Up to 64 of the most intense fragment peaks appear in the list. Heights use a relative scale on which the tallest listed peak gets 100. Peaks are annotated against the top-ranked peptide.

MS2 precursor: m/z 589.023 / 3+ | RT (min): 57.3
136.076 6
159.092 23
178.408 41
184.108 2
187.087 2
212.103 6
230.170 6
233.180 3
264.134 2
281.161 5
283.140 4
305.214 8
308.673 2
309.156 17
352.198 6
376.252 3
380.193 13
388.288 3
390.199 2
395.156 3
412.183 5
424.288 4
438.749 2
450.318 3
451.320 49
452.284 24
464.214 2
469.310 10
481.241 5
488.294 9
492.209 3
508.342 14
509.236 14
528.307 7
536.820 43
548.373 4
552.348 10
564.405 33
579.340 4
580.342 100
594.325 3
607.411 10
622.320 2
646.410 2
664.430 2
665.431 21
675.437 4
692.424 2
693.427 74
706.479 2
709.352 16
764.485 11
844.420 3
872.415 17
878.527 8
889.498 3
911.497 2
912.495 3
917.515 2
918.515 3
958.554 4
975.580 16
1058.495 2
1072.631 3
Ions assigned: 184.108 is int PN-CO | 212.103 is int PN | 283.140 is int PNA | 305.214 is whole tag | 309.156 is int PPN | 380.193 is int PPNA | 412.183 is int PNAE | 424.288 is a1 | 451.320 is y1 | 452.284 is b1 | 488.294 is y6(2+) | 509.236 is int PPNAE | 528.307 is y7-NH3(2+) | 536.820 is y7(2+) | 552.348 is a2 | 564.405 is y2 | 580.342 is b2 | 622.320 is int PPNAEL | 665.431 is a3 | 675.437 is y3-H2O | 693.427 is b3 | 764.485 is y4 | 878.527 is y5 | 958.554 is y6-NH3 | 975.580 is y6
Best hit: (tmtpro)-FQIPPNAELK(tmtpro), 0.99
Mods: a TMTpro tag on the N-terminus and a TMTpro tag on K10
Formula: C70[13C]14H135N15[15N]4O21
Theoretical neutral mass: 1764.0431 Da
Matched intensity: 68%
Bond coverage: 8 of 9
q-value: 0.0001
Source protein: Peptidyl-prolyl cis-trans isomerase FKBP4 (FKBP4, Q02790)
Position in protein: 235-244

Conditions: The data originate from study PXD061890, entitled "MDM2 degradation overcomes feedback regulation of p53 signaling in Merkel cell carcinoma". Source organism: Homo sapiens. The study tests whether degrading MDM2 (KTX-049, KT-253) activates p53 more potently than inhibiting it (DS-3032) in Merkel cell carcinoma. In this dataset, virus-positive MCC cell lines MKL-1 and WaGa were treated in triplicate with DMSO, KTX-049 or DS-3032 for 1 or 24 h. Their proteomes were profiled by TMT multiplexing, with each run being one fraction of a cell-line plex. The peptides result from digestion with trypsin. Peptides were fragmented with HCD and the spectra were recorded on Orbitrap Fusion Lumos.